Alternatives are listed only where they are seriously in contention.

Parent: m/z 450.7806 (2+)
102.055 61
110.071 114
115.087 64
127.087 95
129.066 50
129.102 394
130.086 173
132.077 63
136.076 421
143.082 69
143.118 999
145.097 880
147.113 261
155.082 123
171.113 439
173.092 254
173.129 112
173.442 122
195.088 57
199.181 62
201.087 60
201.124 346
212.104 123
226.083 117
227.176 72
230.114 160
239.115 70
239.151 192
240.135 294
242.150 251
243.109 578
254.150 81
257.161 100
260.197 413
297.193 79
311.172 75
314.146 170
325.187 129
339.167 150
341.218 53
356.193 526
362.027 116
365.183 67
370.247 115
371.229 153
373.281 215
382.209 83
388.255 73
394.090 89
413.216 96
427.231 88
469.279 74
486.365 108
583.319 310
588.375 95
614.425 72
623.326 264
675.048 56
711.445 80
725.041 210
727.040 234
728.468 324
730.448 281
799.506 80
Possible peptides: {"TAGLGQLLK": 0.99}
Mods: none | Chemical formula: C40H73N11O12 | Calculated monoisotopic mass: 899.5440 Da | Matched intensity: 37% | Bond coverage: 6 of 8 | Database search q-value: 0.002 | Protein match: Endoplasmic reticulum membrane-associated RNA degradation protein (ERMARD, Q5T6L9) | Taxon: Homo sapiens | Observed mass: 899.547 Da | Residues the ladder does not order: L4-Q6
Explained peaks: 129.102 (y1-18) | 130.086 (y1-17) | 145.097 (a2) | 147.113 (y1) | 155.082 (b2-18) | 173.092 (b2) | 212.104 (b3-18) | 230.114 (b3) | 242.150 (internal AGL) | 260.197 (y2) | 325.187 (b4-18) | 356.193 (internal GLGQ) | 373.281 (y3) | 382.209 (b5-18) | 711.445 (y7-17) | 728.468 (y7) | 799.506 (y8)

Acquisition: Species: Homo sapiens. These are peptides measured without any protease digest. Run on Orbitrap Fusion.